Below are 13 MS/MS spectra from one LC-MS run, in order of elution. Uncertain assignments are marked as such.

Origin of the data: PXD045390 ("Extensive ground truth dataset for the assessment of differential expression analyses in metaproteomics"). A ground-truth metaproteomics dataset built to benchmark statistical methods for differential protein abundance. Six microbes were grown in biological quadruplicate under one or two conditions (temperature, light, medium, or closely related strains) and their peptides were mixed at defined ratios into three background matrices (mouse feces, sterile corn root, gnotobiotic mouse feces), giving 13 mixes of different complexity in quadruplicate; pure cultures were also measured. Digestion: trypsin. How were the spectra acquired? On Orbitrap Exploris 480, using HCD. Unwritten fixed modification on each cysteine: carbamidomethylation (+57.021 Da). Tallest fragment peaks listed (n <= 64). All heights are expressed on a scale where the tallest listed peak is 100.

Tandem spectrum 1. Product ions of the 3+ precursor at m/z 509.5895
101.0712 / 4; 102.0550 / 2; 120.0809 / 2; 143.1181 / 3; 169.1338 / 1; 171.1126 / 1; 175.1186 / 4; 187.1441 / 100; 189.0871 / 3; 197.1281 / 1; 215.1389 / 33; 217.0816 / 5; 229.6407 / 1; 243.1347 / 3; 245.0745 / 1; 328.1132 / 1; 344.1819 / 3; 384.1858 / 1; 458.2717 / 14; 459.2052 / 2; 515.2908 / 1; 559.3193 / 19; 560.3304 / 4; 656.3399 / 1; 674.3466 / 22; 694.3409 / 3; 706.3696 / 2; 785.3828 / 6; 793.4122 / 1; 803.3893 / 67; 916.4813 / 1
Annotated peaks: 102.0550 imm. E, 120.0809 imm. F, 175.1186 y1, 189.0871 a2, 217.0816 b2, 694.3409 y6, 793.4122 y7
Call: SEAFLNAVSGTHHR via the M+1 peak
ID confidence: moderate

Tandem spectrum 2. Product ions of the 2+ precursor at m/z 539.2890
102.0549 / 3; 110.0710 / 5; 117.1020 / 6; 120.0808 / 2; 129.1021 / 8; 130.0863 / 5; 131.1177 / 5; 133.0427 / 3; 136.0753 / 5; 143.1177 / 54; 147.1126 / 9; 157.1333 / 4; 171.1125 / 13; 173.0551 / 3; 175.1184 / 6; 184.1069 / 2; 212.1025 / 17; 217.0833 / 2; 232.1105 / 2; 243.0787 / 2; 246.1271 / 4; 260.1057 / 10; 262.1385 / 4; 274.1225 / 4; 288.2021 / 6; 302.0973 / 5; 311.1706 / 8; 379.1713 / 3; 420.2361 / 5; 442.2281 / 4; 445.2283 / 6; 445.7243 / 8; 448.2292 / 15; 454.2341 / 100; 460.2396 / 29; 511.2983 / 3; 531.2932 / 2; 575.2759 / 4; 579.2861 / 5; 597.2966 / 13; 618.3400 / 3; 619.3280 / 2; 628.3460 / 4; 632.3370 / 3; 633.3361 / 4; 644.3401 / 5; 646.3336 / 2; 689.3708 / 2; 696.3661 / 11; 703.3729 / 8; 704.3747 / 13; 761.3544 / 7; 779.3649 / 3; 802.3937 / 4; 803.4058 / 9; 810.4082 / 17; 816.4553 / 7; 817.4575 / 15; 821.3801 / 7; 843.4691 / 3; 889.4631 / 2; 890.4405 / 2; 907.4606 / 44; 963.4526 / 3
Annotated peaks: 110.0710 imm. H, 129.1021 y1-H2O, 130.0863 y1-NH3, 143.1177 a2, 147.1126 y1, 171.1125 b2, 184.1069 int PN-CO, 212.1025 int PN, 217.0833 int TD, 262.1385 y2, 311.1706 int PNV, 442.2281 y4-H2O, 445.2283 y8-H2O^2, 445.7243 y8-NH3^2, 448.2292 int PNVH, 454.2341 y8^2, 460.2396 y4, 579.2861 y5-H2O, 597.2966 y5, 618.3400 b6, 646.3336 int PNVHPT, 696.3661 y6, 810.4082 y7, 890.4405 y8-NH3, 907.4606 y8
Call: GLPNVHPTDK
ID confidence: very high
Stretches of unproven order: G1-L2, P7-T8

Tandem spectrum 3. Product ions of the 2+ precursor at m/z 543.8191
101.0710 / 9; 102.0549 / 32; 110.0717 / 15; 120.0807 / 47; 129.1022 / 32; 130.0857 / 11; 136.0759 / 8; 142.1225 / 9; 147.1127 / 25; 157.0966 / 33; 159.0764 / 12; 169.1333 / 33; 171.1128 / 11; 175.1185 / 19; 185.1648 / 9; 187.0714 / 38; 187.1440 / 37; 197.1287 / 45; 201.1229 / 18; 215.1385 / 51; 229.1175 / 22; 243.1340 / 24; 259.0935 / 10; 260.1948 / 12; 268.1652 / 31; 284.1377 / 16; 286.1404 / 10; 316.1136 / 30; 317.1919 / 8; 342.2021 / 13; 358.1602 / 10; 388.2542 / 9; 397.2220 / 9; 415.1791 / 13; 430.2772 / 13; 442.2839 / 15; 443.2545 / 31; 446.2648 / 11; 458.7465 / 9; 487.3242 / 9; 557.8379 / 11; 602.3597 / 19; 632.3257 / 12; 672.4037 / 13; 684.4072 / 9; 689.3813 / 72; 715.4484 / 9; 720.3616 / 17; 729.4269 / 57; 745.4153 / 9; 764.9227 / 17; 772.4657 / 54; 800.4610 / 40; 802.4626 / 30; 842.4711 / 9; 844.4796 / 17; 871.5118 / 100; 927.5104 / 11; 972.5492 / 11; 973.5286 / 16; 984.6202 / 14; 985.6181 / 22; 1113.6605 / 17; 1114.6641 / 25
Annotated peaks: 102.0549 imm. E, 175.1185 y1, 187.1440 a2, 197.1287 b2-H2O, 215.1385 b2, 268.1652 b3-H2O, 317.1919 y3, 430.2772 y4, 672.4037 y6, 729.4269 y7, 800.4610 y8, 871.5118 y9, 972.5492 y10
Call: LTAAGELLAAR via the M+1 peak
ID confidence: very high
Stretches of unproven order: E6-L7

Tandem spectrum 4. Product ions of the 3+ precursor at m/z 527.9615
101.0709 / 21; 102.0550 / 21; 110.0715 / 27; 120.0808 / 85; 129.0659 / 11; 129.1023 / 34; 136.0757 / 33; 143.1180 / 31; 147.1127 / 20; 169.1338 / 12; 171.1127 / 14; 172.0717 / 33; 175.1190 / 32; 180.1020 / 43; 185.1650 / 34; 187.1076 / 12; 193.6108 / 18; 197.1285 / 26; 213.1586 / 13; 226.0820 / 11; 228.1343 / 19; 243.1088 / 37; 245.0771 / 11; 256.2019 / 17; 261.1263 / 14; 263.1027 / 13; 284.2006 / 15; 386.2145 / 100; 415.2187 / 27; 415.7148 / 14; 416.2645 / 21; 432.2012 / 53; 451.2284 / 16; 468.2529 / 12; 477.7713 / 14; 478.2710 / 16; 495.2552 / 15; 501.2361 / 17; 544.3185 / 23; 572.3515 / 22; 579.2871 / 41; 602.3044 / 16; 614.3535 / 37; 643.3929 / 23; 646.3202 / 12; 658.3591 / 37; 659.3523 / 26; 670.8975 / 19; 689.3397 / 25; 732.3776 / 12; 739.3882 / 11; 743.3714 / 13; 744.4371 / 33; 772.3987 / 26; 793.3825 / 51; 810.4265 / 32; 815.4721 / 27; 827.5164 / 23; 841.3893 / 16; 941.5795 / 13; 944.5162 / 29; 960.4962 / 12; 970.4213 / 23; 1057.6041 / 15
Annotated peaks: 110.0715 imm. H, 120.0808 imm. F, 175.1190 y1, 416.2645 y4, 544.3185 y6, 658.3591 y7, 659.3523 b15-H2O^2, 739.3882 b8, 810.4265 b9
Call: GFVGHIAGAINGAAVAR via the M+1 peak
ID confidence: moderate

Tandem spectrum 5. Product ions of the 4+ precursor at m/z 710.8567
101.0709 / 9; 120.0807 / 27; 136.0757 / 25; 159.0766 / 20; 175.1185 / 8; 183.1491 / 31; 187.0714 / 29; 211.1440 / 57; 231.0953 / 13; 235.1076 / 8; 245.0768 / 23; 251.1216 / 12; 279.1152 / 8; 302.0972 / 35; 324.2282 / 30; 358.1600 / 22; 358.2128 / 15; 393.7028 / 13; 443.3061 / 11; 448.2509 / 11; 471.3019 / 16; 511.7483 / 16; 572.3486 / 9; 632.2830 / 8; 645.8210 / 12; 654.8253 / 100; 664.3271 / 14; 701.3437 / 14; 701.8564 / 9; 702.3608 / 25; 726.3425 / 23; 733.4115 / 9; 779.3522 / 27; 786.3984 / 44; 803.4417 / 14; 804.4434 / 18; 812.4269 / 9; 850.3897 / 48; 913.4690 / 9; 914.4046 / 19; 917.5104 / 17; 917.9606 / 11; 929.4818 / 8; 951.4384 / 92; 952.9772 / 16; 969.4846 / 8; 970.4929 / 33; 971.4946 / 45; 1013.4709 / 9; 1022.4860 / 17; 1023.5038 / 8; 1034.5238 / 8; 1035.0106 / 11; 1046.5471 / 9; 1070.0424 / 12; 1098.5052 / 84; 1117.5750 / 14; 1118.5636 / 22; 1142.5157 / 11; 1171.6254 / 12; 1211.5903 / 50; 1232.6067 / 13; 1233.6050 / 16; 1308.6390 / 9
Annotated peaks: 101.0709 imm. Q, 136.0757 imm. Y, 245.0768 b2, 358.1600 b3, 511.7483 y9^2, 701.3437 b6, 726.3425 y6, 952.9772 y18^2, 1022.4860 y9, 1034.5238 y19^2, 1070.0424 y20^2, 1232.6067 y23-H2O^2
Call: EDLITEAYAGIRPAPGYPAQPDHTEK via the M+1 peak
ID confidence: high
Stretches of unproven order: E1-D2, I4-E6, A9-Y17, P18-Q20, P21-K26

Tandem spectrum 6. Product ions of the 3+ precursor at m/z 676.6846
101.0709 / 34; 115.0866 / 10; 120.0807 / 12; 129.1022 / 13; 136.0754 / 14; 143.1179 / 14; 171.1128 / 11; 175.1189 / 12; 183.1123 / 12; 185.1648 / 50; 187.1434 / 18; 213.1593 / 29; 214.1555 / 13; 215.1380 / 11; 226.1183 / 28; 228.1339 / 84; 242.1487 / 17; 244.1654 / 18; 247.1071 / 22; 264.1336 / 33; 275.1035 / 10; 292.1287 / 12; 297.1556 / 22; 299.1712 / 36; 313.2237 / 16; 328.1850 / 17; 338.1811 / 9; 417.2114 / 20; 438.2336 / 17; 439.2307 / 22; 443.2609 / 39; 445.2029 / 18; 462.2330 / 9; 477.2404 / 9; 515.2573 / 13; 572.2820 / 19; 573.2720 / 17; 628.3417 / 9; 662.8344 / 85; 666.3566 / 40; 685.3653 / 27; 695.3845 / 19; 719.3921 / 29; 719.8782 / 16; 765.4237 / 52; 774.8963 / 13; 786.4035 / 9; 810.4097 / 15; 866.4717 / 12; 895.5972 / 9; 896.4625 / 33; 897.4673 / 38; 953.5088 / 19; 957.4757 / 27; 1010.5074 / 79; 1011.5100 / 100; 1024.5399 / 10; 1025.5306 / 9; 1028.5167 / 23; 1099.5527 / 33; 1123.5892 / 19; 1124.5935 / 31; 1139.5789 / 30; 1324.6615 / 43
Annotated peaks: 101.0709 a1, 120.0807 imm. F, 129.1022 y1-H2O, 136.0754 imm. Y, 244.1654 y2, 264.1336 a2, 275.1035 b2-NH3, 292.1287 b2, 297.1556 int PQA, 299.1712 int GLQ, 445.2029 b4-NH3, 462.2330 b4, 515.2573 int PQAAF, 572.2820 b5-H2O, 573.2720 b5-NH3, 662.8344 y12^2, 685.3653 b6-H2O, 695.3845 y6, 774.8963 y14-NH3^2, 810.4097 y7, 957.4757 y8, 1010.5074 y9-H2O, 1011.5100 y9-H2O+i, 1028.5167 y9, 1099.5527 y10, 1324.6615 y12
Call: QYGLQLPQAAFDHLNSPK via the M+1 peak
ID confidence: very high
Stretches of unproven order: Q1-Y2, G3-L4, Q5-L6, P7-Q8, H13-S16, P17-K18

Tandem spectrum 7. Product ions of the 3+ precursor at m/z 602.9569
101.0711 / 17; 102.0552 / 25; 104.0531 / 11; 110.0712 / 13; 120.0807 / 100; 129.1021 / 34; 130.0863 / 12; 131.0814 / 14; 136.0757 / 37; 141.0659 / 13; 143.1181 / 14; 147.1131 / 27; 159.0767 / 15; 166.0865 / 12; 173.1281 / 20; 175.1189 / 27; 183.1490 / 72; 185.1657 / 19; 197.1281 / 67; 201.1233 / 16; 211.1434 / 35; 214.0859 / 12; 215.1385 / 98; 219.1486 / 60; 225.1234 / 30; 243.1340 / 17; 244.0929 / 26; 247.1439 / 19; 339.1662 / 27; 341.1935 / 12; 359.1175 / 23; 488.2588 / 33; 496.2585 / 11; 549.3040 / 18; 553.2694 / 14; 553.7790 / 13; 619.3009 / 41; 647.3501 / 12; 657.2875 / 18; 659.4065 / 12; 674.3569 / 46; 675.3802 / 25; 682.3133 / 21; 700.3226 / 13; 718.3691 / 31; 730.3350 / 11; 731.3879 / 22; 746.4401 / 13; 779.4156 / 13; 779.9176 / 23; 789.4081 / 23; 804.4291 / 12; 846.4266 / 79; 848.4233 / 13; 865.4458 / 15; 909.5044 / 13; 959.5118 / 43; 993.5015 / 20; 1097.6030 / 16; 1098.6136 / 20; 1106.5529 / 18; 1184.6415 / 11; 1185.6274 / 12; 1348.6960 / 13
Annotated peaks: 102.0552 a1, 104.0531 imm. M, 110.0712 imm. H, 120.0807 imm. F, 129.1021 y1-H2O, 130.0863 y1-NH3, 147.1131 y1, 215.1385 a2, 225.1234 b2-H2O, 243.1340 b2, 244.0929 int NE, 339.1662 b3-H2O, 341.1935 y3, 359.1175 int NED, 488.2588 y4, 553.7790 y10^2, 619.3009 y5, 682.3133 b6-H2O, 700.3226 b6, 718.3691 y6, 789.4081 y7, 846.4266 y8, 959.5118 y9, 1106.5529 y10
Call: ELNEDVM[+15.9949]LGAVMFGHK via the M+1 peak
ID confidence: very high
Stretches of unproven order: E1-L2, N3-V6, G14-H15

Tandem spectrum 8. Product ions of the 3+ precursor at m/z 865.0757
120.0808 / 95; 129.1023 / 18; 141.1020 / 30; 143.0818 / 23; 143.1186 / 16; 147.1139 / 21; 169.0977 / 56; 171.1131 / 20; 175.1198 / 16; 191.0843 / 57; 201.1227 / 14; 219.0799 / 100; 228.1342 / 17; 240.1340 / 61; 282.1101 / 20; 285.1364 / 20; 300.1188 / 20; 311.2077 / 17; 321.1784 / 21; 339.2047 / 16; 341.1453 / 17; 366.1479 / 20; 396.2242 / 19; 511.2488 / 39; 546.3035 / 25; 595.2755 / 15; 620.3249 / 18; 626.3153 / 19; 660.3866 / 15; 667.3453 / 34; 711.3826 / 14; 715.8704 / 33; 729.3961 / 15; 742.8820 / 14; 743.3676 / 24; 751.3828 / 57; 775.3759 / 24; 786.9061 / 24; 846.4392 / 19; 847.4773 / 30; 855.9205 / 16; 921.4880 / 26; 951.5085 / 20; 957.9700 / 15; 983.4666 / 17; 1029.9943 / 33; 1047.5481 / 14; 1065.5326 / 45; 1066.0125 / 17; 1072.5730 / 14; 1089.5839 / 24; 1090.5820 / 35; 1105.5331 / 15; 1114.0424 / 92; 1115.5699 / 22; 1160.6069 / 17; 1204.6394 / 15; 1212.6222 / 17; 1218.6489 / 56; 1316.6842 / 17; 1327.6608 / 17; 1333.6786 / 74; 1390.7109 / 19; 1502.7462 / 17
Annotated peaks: 120.0808 imm. F, 129.1023 y1-H2O, 147.1139 y1, 191.0843 a2, 219.0799 b2, 228.1342 int VGA, 321.1784 y3, 366.1479 b3, 620.3249 y6, 957.9700 y19^2, 983.4666 y9, 1029.9943 y21^2, 1105.5331 y23-NH3^2, 1114.0424 y23^2
Call: SMFPAGSGVGAQGPDHLTFDLADSSK via the M+1 peak
ID confidence: high
Stretches of unproven order: S1-M2, P4-A5, G6-S7, G8-L17, T18-D20, L21-D23

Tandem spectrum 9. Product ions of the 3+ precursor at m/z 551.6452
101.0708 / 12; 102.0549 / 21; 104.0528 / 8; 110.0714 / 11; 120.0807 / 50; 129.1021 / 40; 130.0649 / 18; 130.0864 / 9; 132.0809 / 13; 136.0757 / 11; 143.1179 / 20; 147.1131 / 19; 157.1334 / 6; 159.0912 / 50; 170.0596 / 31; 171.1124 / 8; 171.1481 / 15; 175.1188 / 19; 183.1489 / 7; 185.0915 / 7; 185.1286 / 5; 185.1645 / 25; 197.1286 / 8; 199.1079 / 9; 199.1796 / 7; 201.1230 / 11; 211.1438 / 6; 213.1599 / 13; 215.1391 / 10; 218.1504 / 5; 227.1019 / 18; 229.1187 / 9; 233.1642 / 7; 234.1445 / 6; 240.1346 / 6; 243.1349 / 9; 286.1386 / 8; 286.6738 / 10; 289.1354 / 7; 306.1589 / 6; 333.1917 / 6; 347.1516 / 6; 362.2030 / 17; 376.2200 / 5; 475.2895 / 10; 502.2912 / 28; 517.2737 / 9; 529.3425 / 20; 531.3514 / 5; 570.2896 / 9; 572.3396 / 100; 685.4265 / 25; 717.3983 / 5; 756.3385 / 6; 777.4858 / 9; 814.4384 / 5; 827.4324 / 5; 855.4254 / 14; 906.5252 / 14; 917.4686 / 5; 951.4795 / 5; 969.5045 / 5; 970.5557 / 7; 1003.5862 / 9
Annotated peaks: 102.0549 imm. E, 129.1021 y1-H2O, 130.0864 y1-NH3, 147.1131 y1, 185.1645 a2, 201.1230 y2-NH3, 213.1599 b2, 218.1504 y2, 286.1386 int LN[+0.9840]G, 286.6738 y6^2, 362.2030 y4, 475.2895 y5, 570.2896 b6, 572.3396 y6, 685.4265 y7, 827.4324 a9, 855.4254 b9, 951.4795 b10-NH3, 970.5557 y10
Call: IVGGNELN[+0.9840]GIIPISGAK
ID confidence: high
Stretches of unproven order: I1-V2, G3-E6, N8-G9, S14-G15

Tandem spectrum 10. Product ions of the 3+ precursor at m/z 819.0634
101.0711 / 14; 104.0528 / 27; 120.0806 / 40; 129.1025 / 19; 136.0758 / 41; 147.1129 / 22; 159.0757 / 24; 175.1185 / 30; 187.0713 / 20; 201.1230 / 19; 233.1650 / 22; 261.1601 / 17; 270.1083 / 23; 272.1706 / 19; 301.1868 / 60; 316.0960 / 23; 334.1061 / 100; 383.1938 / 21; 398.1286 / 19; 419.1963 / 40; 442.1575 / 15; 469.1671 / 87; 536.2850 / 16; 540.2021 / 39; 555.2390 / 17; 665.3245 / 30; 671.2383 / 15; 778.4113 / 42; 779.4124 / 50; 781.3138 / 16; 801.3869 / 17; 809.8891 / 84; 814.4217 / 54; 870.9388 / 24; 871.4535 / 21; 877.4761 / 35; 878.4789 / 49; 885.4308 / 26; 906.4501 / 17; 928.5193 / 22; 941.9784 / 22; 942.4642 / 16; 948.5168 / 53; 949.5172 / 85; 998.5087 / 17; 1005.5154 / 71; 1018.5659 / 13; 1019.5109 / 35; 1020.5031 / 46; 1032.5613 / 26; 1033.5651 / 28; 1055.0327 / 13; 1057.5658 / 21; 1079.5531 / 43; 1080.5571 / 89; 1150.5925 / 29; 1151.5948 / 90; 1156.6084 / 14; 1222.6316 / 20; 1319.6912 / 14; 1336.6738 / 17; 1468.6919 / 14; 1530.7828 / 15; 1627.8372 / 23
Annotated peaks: 104.0528 imm. M, 120.0806 imm. F, 129.1025 y1-H2O, 136.0758 imm. Y, 147.1129 y1, 159.0757 a2, 187.0713 b2, 301.1868 y3, 442.1575 b5-H2O, 555.2390 b6-H2O, 885.4308 y16^2, 928.5193 y9, 941.9784 y17^2, 998.5087 y18^2, 1057.5658 y10, 1156.6084 y11, 1319.6912 y12
Call: ADDGTLLGMN[+0.9840]FYVEGVDDKLPGK
ID confidence: high
Stretches of unproven order: A1-D2, D3-T5, G8-F11, G15-L20, P21-G22

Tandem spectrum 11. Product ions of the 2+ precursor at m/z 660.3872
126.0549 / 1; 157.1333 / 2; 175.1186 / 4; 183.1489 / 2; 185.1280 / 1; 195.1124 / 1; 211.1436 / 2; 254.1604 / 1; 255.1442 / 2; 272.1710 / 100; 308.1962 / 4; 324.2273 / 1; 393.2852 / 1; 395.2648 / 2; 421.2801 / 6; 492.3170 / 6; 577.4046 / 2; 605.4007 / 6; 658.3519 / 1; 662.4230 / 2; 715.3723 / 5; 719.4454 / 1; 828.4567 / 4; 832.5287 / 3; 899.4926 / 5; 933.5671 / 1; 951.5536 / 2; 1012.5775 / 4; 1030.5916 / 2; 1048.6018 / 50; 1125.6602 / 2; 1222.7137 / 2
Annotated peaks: 157.1333 int LA-CO, 175.1186 y1, 183.1489 int PI-CO, 185.1280 int LA, 195.1124 b2, 211.1436 int PI, 254.1604 y2-H2O, 255.1442 y2-NH3, 272.1710 y2, 308.1962 b3, 324.2273 int PIL, 393.2852 a4, 395.2648 int PILA, 421.2801 b4, 492.3170 b5, 577.4046 a6, 605.4007 b6, 658.3519 y6, 662.4230 b7, 715.3723 y7, 719.4454 b8, 828.4567 y8, 832.5287 b9, 899.4926 y9, 933.5671 b10, 1012.5775 y10, 1030.5916 b11-H2O, 1048.6018 b11, 1125.6602 y11, 1222.7137 y12
Call: PPILALGGLTDPR
ID confidence: very high
Stretches of unproven order: none

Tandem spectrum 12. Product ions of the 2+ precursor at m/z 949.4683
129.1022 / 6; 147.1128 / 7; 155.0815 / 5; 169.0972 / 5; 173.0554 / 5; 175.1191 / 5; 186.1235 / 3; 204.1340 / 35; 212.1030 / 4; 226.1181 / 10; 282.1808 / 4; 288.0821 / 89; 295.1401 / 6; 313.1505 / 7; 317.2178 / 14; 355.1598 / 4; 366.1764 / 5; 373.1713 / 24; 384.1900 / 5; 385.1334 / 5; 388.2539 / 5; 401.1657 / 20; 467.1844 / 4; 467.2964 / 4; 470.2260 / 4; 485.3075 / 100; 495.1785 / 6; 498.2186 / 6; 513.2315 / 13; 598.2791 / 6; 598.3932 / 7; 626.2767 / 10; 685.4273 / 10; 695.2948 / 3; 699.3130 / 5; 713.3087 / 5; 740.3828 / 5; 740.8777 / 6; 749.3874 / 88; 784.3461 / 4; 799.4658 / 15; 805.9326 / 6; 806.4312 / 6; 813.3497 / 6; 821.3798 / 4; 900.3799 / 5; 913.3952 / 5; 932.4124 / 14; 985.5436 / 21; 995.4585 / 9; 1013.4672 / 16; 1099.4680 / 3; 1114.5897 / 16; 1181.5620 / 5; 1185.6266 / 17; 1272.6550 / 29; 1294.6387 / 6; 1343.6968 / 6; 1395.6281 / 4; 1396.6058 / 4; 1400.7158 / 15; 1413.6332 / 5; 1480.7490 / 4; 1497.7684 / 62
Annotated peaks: 129.1022 y1-H2O, 147.1128 y1, 155.0815 int PG, 169.0972 int PA, 173.0554 b2, 186.1235 y2-H2O, 204.1340 y2, 226.1181 int PGA, 282.1808 int LPA, 288.0821 b3, 313.1505 int PGAS, 317.2178 y3, 373.1713 a4, 384.1900 int PGASA, 388.2539 y4, 401.1657 b4, 470.2260 a5, 485.3075 y5, 498.2186 b5, 513.2315 int PGASAE, 598.2791 a7, 598.3932 y6, 626.2767 b7, 685.4273 y7, 695.2948 b8-H2O, 713.3087 b8, 740.3828 y15-H2O^2, 740.8777 y15-NH3^2, 749.3874 y15^2, 784.3461 b9, 799.4658 y8, 805.9326 y16^2, 806.4312 y16^2+i, 913.3952 b10, 985.5436 y9, 1099.4680 b11, 1114.5897 y10, 1185.6266 y11, 1272.6550 y12, 1343.6968 y13, 1395.6281 b14-H2O, 1396.6058 b14-NH3, 1400.7158 y14, 1413.6332 b14, 1480.7490 y15-NH3, 1497.7684 y15
Call: N[+0.9840]GDLPGASAEWNSLPALGK
ID confidence: moderate
Alternatives: N[+0.9840]GDLPGASAEWNSLPAIGK - very low
These differ only by I and L, which have the same mass.

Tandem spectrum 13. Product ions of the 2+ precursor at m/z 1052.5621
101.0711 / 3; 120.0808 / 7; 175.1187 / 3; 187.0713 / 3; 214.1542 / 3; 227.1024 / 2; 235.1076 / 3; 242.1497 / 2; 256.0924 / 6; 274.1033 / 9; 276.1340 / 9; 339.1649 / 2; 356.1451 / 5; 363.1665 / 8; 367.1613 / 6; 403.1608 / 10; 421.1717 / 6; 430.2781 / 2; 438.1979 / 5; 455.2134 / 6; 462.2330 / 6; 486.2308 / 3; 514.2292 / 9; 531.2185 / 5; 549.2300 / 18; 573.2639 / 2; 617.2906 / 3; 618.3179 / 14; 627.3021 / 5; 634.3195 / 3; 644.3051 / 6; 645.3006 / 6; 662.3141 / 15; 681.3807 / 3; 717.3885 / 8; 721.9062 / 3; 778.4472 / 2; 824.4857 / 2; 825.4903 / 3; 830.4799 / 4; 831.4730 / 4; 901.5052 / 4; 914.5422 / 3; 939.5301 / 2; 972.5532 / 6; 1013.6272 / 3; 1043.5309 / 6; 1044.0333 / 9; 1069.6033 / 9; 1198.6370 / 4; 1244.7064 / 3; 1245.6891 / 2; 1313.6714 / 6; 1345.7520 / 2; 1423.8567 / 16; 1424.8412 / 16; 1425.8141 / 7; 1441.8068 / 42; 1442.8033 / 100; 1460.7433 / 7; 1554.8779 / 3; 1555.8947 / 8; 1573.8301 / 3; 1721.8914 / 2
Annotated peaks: 101.0711 imm. Q, 120.0808 imm. F, 187.0713 b2, 256.0924 b3-H2O, 274.1033 b3, 363.1665 int SFQ, 403.1608 b4-H2O, 421.1717 b4, 462.2330 y5, 531.2185 b5-H2O, 549.2300 b5, 618.3179 y7, 634.3195 a6, 644.3051 b6-H2O, 645.3006 b6-NH3, 662.3141 b6, 717.3885 y8, 830.4799 y9, 901.5052 y10, 972.5532 y11, 1043.5309 precursor-NH3^2, 1044.0333 precursor-NH3^2+i, 1441.8068 y16, 1442.8033 y16+i, 1554.8779 y17, 1555.8947 y17+i
Call: DASFQIPTGTIAALVGVNGSGK via the M+1 peak
ID confidence: very high
Stretches of unproven order: D1-A2, P7-I11, G16-V17, N18-K22